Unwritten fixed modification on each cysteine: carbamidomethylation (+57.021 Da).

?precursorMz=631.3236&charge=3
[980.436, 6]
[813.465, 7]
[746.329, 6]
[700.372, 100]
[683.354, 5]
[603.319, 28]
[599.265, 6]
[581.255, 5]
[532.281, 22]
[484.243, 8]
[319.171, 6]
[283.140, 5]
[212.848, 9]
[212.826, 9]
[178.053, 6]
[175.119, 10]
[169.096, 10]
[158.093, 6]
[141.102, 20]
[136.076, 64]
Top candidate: SRASATTTTDTVPALPM(+15.99)R 0.90
Modifications: oxidation on M17
Formula: C77H134N24O29S
Precursor error: +1.1 ppm
Intensity explained: 60%
Backbone bonds with an ion: 5 of 17
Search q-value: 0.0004
Source protein: Uncharacterized protein (MLI01_07570, A0A4Y4B599)
Annotation: internal PA-CO (141.10); b3(2+) (158.09); internal PA (169.10); y1 (175.12); y4 (532.28); y5 (603.32); y6-NH3 (683.35); y6 (700.37)

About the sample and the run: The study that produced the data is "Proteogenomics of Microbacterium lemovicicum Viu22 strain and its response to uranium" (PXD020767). The sample was obtained from Microbacterium sp. LEw-1055. The sample: strain: Viu22. Protease: trypsin. The instrument used was Q Exactive HF.